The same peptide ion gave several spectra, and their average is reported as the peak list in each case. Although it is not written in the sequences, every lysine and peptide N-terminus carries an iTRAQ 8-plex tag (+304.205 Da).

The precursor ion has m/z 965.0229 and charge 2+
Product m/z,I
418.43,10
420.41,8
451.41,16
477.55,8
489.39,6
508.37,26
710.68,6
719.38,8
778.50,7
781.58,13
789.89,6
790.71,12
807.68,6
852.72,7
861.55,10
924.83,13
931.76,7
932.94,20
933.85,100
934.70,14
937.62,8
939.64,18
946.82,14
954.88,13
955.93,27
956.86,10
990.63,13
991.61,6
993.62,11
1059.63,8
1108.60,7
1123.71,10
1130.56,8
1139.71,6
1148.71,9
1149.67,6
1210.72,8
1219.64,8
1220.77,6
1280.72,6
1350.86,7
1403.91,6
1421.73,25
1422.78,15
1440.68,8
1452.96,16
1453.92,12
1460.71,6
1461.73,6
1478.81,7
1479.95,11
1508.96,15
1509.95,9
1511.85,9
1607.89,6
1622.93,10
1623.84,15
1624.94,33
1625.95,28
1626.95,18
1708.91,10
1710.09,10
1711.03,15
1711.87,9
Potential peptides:
- LATEAAESAASDGK (prob. 99%)
Modified residues: only the fixed ones; Calculated mass: 1928.0312 Da; Share of listed intensity explained: 38%; Bond coverage: 11 of 13; Protein: Alanine--tRNA ligase (ALATS, P36428); Protein positions: 880-893; Protein's organism: Arabidopsis thaliana
Fragment matches: 955.93 = prec-H2O^2; 508.37 = y2; 1421.73 = b12; 939.64 = y7; 451.41 = y1; 1422.78 = b12 13C; 781.58 = y5; 990.63 = b7; 790.71 = b5; 861.55 = b6; 418.43 = b1; 1511.85 = y13; 1148.71 = b9; 1219.64 = b10; 719.38 = b4; 1130.56 = b9-H2O; 1059.63 = b8-H2O; 1210.72 = y10; 1440.68 = y12; 1478.81 = b13; 852.72 = y6; 1139.71 = y9; 1403.91 = b12-H2O; 710.68 = y4; 991.61 = b7 13C; 1460.71 = b13-H2O; 1220.77 = b10 13C; 489.39 = b2; 1149.67 = b9 13C

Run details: Taxonomy: Arabidopsis thaliana. Fragmentation = CID. Fragment m/z values are accurate only to about 0.5.